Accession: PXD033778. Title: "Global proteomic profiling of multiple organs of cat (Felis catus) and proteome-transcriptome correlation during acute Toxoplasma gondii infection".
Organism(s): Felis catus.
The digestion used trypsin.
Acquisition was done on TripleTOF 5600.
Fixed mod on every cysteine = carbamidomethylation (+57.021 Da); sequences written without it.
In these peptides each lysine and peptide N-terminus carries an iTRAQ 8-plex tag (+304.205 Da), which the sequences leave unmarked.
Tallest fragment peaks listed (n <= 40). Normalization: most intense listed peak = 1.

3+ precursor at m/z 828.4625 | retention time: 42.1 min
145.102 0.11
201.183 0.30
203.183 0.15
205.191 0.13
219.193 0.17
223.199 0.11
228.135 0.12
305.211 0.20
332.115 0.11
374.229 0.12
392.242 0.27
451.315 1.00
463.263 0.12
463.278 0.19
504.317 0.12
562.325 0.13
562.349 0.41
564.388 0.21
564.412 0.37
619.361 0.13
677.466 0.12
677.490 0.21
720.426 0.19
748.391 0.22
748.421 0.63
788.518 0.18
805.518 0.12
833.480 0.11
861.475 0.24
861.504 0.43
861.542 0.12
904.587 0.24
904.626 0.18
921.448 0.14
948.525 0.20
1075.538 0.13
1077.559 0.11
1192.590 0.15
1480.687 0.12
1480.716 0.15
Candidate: SAVGELSEDSSNVVQLIK
Estimated confidence: confident, 99%
PTMs: only the fixed ones
Theoretical neutral mass: 2482.3740 Da
Bond coverage: 14 of 17
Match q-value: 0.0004
Protein: Integrin beta (ITGB2, A0ABI7ZVN3)
Residues: 357-374
Annotation: y1+ (451.315) | b5+ (748.421) | b6+ (861.504) | b3+ (562.349) | y2+ (564.412) | b1+ (392.242) | y3+ (677.490) | intact tag (305.211) | b7+ (948.525) | b2+ (463.278) | y5+ (904.626) | y4-NH3+ (788.518) | b9+ (1192.590) | b12+ (1480.716) | b4+ (619.361) | internal VQ (228.135) | b8+ (1077.559)